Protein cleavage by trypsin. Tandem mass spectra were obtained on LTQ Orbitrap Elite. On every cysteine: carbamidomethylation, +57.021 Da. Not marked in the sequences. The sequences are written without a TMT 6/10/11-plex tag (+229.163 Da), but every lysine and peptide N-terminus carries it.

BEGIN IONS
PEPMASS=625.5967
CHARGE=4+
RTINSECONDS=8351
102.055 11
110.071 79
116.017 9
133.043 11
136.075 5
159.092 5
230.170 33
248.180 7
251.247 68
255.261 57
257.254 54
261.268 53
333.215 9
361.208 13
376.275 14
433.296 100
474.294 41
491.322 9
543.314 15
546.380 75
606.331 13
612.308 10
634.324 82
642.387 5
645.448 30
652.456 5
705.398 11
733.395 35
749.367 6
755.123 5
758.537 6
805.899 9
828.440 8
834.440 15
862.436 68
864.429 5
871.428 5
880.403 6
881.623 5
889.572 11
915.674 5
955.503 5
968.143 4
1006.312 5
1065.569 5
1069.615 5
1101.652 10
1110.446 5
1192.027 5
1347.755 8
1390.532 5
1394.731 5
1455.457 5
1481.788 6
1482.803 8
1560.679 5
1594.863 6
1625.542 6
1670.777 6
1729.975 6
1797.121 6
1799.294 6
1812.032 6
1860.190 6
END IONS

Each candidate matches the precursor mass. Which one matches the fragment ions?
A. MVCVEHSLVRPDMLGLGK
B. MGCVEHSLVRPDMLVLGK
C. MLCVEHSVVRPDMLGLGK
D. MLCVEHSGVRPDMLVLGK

D, peptide MLCVEHSGVRPDMLVLGK. Matched b and y ions stand at 4 for A, 10 for B, 8 for C and 14 for D.

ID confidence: 0.99
Annotated peaks: 433.296 = y2 | 634.324 = b3 | 110.071 = immonium H | 546.380 = y3 | 862.436 = b5 | 474.294 = b2 | 733.395 = b4 | 230.170 = cleaved tag | 645.448 = y4 | 834.440 = a5 | 376.275 = y1 | 361.208 = b1 | 606.331 = a3 | 705.398 = a4 | 133.043 = immonium C(cam) | 102.055 = immonium E | 889.572 = y6 | 1101.652 = y8 | 333.215 = a1 | 805.899 = b12++ | 758.537 = y5 | 871.428 = b13++